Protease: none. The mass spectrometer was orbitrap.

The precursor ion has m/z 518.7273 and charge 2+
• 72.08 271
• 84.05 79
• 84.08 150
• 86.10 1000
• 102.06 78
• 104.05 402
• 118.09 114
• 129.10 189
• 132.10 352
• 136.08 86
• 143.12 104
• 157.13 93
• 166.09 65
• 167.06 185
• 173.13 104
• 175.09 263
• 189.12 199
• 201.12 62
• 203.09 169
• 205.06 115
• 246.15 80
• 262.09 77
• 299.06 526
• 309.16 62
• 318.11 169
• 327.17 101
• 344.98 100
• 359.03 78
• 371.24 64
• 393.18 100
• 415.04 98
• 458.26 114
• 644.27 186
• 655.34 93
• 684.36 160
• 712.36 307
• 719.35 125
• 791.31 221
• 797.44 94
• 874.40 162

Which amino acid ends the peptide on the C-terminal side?
Residue: leucine or isoleucine (L/I).

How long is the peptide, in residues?
The peptide has 10 residues.

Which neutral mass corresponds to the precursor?
Take the m/z, subtract 1.00728, multiply what remains by 2, and you get 1035.440 Da.

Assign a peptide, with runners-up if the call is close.
MADPTQM[+15.9949]GGL (prob. 99%)

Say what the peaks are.
132.10 (y(1)), 189.12 (y(2)), 246.15 (y(3)), 393.18 (y(4)), 719.35 (y(7)), 203.09 (b(2)), 318.11 (b(3)), 644.27 (b(6)), 791.31 (b(7)), 655.34 (y(7)-CH4SO), 175.09 (a(2)), 205.06 (int(M[+15.9949]G)), 262.09 (int(M[+15.9949]GG)), 309.16 (int(PTQ-H2O)), 327.17 (int(PTQ)), 84.05 (Imm-Q-NH3), 86.10 (Imm-L/I), 104.05 (Imm-M)

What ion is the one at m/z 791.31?
Assignment for m/z 791.31: b(7), i.e. the first 7 residues (MADPTQM), charge 1+.